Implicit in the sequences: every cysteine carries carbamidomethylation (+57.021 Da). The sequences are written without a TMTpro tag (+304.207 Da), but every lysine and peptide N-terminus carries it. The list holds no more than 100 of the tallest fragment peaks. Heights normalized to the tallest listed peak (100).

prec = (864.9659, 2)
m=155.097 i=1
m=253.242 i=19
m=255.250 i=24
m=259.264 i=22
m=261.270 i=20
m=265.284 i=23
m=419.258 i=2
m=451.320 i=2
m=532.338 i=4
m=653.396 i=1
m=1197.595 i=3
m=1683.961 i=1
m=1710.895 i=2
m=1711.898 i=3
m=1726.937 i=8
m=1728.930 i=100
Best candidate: NIPCTADMAK (confidence 0.80)
Neutral mass: 1727.917 Da
Fragment ions: 419.26 is b1, 451.32 is y1, 532.34 is b2, 653.40 is y3, 1197.60 is y8, 1728.93 is parent

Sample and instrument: Sample organism: Cricetulus griseus. Conditions of this sample: run type: fraction series; strain: CHO-K1 GS; material: cells; extract: tryptic peptides, high pH reversed-phase fraction; fraction: fraction 3. Proteolysis was carried out with trypsin. The instrument used was timsTOF Pro.